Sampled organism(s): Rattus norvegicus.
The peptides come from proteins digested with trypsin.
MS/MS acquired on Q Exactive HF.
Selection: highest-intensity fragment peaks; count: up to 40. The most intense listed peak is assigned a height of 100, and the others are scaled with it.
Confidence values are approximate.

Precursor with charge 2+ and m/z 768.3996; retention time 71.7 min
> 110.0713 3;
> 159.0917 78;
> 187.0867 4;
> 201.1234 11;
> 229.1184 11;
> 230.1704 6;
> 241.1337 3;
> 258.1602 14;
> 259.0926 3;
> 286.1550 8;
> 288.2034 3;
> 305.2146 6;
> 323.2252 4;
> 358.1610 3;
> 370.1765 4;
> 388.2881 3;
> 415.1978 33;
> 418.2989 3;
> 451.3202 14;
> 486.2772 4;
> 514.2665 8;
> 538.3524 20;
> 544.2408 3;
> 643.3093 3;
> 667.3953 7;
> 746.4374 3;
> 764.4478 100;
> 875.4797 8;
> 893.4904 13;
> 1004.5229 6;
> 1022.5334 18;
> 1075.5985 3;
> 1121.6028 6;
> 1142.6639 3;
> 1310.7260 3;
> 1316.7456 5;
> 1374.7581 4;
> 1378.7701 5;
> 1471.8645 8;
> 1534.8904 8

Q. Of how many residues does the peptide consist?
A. It contains 10 residues.

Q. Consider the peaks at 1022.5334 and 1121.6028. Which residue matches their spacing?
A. A residue mass of 99.0684, that of valine (V), matches the observed gap of 99.0694.

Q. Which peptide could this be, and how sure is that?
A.
- DIWVEEPESK(+304.21)	0.99

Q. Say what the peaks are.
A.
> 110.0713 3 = ?;
> 159.0917 78 = W immonium;
> 187.0867 4 = ?;
> 201.1234 11 = a2;
> 229.1184 11 = b2;
> 230.1704 6 = ?;
> 241.1337 3 = ?;
> 258.1602 14 = WV-CO internal;
> 259.0926 3 = EE internal;
> 286.1550 8 = WV internal;
> 288.2034 3 = ?;
> 305.2146 6 = cleaved tag;
> 323.2252 4 = ?;
> 358.1610 3 = VEE internal;
> 370.1765 4 = ?;
> 388.2881 3 = ?;
> 415.1978 33 = b3;
> 418.2989 3 = ?;
> 451.3202 14 = y1;
> 486.2772 4 = ?;
> 514.2665 8 = b4;
> 538.3524 20 = y2;
> 544.2408 3 = WVEE internal;
> 643.3093 3 = b5;
> 667.3953 7 = y3;
> 746.4374 3 = y4-H2O;
> 764.4478 100 = y4;
> 875.4797 8 = y5-H2O;
> 893.4904 13 = y5;
> 1004.5229 6 = y6-H2O;
> 1022.5334 18 = y6;
> 1075.5985 3 = ?;
> 1121.6028 6 = y7;
> 1142.6639 3 = ?;
> 1310.7260 3 = ?;
> 1316.7456 5 = ?;
> 1374.7581 4 = ?;
> 1378.7701 5 = ?;
> 1471.8645 8 = ?;
> 1534.8904 8 = ?